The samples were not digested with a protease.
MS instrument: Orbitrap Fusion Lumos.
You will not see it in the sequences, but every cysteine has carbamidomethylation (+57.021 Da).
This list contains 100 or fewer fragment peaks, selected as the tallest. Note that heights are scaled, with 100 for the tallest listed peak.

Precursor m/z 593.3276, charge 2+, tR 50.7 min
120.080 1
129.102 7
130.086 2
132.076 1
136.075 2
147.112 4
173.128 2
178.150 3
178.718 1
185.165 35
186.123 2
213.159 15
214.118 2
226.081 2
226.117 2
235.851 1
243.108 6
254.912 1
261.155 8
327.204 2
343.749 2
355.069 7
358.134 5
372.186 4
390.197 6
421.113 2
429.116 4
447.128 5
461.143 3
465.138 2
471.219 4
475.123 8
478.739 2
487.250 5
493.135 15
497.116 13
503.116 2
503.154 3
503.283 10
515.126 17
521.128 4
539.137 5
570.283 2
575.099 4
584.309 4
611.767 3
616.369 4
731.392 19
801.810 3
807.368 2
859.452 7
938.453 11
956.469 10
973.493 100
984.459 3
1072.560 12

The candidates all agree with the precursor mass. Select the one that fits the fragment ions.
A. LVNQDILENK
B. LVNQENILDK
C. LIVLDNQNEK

Choice A, LVNQDILENK.

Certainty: 99%
Fragment assignments: 973.493 is y8; 185.165 is a2; 731.392 is y6; 213.159 is b2; 1072.560 is y9; 503.283 is y4; 956.469 is y8-NH3; 261.155 is y2; 129.102 is y1-H2O; 859.452 is y7; 390.197 is y3; 243.108 is int NQ; 487.250 is y8++; 358.134 is int NQD; 616.369 is y5; 471.219 is int NQDI; 372.186 is y3-H2O; 147.112 is y1; 214.118 is int VN; 570.283 is b5; 478.739 is y8-NH3++; 186.123 is int VN-CO; 130.086 is y1-NH3; 327.204 is b3